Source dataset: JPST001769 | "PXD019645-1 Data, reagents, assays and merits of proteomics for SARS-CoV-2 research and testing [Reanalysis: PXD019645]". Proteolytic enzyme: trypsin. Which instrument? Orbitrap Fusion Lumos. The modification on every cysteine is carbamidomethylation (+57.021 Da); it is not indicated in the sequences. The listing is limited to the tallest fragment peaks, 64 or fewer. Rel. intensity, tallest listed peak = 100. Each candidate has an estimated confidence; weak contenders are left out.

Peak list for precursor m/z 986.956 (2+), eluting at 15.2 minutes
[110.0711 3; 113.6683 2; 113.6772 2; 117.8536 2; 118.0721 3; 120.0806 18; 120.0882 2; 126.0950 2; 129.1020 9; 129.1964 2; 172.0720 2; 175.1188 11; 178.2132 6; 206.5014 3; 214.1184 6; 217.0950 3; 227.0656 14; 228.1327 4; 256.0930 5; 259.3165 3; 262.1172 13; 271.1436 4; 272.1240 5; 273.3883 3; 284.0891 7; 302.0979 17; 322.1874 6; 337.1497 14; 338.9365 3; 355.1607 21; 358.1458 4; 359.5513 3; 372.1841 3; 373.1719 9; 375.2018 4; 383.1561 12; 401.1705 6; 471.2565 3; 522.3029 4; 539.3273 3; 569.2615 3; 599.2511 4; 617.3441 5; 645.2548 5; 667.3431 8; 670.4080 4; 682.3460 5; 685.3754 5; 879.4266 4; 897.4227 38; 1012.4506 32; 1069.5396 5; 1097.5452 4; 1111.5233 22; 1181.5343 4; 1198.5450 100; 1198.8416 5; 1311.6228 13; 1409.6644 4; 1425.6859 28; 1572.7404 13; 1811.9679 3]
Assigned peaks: 175.1188 [y1] | 322.1874 [y2] | 522.3029 [y4] | 682.3460 [y5] | 897.4227 [y7] | 1012.4506 [y8] | 1111.5233 [y9] | 1198.5450 [y10] | 1311.6228 [y11] | 1425.6859 [y12] | 1572.7404 [y13] | 302.0979 [b3] | 401.1705 [b4] | 879.4266 [y7-H2O] | 1181.5343 [y10-NH3] | 227.0656 [b2-H2O] | 284.0891 [b3-H2O] | 383.1561 [b4-H2O] | 645.2548 [b6-NH3] | 373.1719 [a4] | 228.1327 [int. NI] | 262.1172 [int. FN] | 272.1240 [int. DGV] | 375.2018 [int. FNI] | 120.0806 [imm(F)]
Proposed peptide: EDGVFNISVDNTCSLFR
Estimated probability: 99%
Formula: C84H129N23O30S | Explained intensity: 70% | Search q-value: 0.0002 | Order not fixed by the main ion series: E1-G3, N11-T12, S14-L15